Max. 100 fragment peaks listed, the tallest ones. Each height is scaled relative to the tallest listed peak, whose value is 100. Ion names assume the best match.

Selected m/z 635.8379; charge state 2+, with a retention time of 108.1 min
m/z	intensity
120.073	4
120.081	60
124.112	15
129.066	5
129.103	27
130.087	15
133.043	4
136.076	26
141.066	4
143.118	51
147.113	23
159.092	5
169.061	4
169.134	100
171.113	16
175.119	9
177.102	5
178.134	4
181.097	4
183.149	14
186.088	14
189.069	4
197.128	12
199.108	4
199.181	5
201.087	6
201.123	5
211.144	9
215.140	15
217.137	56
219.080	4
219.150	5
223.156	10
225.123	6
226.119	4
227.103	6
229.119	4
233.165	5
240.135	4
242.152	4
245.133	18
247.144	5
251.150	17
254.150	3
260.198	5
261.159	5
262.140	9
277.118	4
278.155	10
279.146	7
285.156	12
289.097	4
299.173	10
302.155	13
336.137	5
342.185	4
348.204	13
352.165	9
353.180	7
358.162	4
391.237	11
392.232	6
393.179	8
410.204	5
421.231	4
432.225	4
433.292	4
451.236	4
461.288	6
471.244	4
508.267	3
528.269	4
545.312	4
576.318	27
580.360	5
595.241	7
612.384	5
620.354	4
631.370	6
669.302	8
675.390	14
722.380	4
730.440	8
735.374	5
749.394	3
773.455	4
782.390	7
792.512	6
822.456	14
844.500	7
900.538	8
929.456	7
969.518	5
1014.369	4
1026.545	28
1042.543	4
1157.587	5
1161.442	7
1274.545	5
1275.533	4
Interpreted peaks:
120.081,immonium F
129.103,y1-H2O
130.087,y1-NH3
147.113,y1
217.137,a2
245.133,b2
278.155,y2
285.156,int. VGQ
299.173,int. GQI
302.155,b3
336.137,int. MGF
352.165,int. GFF
391.237,y3
432.225,int. FVGQ
451.236,int. GFFV
576.318,y5
675.390,y6
822.456,y7
969.518,y8
1026.545,y9
1157.587,y10
Sequence: LMGFFVGQIMK (almost certain, 99%)
Modified residues: none; Theoretical neutral mass: 1269.6614 Da; Precursor mass error: -0.1 ppm; Backbone bonds with an ion: 9 of 10; Residues the ladder does not order: G7-Q8
Apparently also in the isolation window: GILPIHLFC(cam)QMSDMDK, charge 3, m/z 635.64; its peaks: b2 171.113, y2 262.140, y3 393.179, y5 595.241, y8 1014.369, y9 1161.442

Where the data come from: Sample conditions: organism: Clostridium kluyveri-dominated enrichment culture; material: cell pellet; medium: mineral medium. The proteins underwent trypsin digestion. Instrument: Q Exactive (fragmentation by HCD).